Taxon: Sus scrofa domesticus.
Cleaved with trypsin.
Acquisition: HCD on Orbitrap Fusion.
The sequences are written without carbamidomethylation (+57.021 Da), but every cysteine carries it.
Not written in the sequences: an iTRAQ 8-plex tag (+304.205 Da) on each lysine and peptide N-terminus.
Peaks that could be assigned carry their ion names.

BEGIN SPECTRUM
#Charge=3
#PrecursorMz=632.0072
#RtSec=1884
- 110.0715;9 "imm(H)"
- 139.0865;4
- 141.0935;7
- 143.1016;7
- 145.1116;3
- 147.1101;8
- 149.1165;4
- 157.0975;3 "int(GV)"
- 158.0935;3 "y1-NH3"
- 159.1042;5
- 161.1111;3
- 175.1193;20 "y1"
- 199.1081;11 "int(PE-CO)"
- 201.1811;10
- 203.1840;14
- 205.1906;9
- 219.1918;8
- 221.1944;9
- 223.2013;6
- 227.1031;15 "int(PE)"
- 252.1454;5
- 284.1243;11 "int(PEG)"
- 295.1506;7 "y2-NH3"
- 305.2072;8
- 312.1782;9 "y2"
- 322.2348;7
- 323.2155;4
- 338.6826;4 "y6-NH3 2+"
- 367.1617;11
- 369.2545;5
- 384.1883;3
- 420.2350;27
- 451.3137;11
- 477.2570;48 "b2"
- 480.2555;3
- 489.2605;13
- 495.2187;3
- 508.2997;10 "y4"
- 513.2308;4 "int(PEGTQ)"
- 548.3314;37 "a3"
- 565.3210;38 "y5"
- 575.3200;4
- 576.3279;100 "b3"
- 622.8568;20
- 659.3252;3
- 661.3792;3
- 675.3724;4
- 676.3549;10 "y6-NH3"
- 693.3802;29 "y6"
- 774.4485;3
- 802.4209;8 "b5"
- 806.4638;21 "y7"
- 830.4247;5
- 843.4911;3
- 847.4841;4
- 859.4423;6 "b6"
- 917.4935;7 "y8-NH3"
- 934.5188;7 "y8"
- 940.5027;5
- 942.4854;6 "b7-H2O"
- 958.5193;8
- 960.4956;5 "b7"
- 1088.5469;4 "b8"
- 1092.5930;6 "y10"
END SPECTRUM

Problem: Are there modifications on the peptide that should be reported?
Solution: No modifications to list.

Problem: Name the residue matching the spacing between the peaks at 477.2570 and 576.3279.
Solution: Taking the difference yields 99.0709, in agreement with valine (V), residue mass 99.0684.

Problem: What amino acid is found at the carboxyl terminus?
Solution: Arginine (R)

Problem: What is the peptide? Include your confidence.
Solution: DGVPEGTQLQGPVHR (very high)

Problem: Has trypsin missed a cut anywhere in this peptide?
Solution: There are none.

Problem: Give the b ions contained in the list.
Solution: b2, b3, b5, b6, b7 and b8.

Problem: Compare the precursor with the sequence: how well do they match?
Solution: A theoretical m/z of 632.0077 puts the error at -0.7 ppm.

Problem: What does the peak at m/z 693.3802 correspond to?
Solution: m/z 693.3802: y6, the last 6 residues (QGPVHR), charge 1+.